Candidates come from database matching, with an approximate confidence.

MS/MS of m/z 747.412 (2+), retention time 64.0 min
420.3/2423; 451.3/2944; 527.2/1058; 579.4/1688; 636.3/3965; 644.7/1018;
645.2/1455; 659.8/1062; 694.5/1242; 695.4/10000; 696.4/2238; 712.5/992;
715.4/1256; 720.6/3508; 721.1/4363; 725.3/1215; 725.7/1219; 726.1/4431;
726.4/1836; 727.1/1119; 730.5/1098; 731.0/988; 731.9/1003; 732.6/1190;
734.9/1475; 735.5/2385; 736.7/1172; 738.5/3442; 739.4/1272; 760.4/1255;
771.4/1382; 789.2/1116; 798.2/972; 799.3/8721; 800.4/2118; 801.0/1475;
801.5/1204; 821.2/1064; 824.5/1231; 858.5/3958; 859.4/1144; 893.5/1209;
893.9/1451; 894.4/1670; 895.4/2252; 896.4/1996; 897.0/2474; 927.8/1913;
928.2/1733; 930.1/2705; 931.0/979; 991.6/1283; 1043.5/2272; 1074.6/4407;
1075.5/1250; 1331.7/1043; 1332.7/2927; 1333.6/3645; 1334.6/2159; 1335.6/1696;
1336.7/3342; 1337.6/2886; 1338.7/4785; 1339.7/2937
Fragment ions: b(1) 420.3, y(1) 451.3, b(3) 636.3, y(3) 695.4, y(3) 13C 696.4, p-H2O++ 738.5, a(4) 771.4, b(4) 799.3, b(4) 13C 800.4, y(4) 858.5, y(4) 13C 859.4, b(6) 1043.5, y(6) 1074.6, y(6) 13C 1075.5
Candidate: [TMTpro]-DSEYPFK[TMTpro] [secure]
Mods: a TMTpro tag on the N-terminus and a TMTpro tag on K7; Molecular formula: C57[13C]14H106N10[15N]4O20; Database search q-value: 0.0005; Neutral mass: 1492.809 Da

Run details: The sample analysed here came from Macaca mulatta. Sample conditions: run type: fraction series; material: seminal fluid; mixed conditions: pre-THC, moderate THC, heavy THC and post-discontinuation samples plus pooled reference. Digestion protease: trypsin. Spectra were acquired on Orbitrap Fusion. Fragments were measured at unit resolution, so match them within 0.5 m/z.